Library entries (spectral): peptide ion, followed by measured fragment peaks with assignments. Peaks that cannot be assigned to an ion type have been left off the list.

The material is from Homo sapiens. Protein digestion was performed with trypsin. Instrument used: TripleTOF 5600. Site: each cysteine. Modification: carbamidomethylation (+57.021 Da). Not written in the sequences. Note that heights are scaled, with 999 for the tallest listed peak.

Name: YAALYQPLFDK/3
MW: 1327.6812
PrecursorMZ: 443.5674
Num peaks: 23
101.072 84 Imm-Q
120.079 102 Imm-F
136.075 238 Imm-Y
147.111 45 y1
207.115 79 a2
235.112 169 b2
262.144 113 y2
306.146 317 b3
310.179 145 y5²⁺
348.191 56 internal ALY
391.236 238 a4
409.205 215 y3
419.236 190 b4
473.239 150 internal PLFD
522.292 100 y4
554.304 67 a5
582.291 258 b5
601.344 48 y5-H2O
619.348 999 y5
729.391 22 y6-H2O
730.376 230 y6-NH3
903.446 22 b8-NH3
910.471 45 y7
ID confidence: 0.99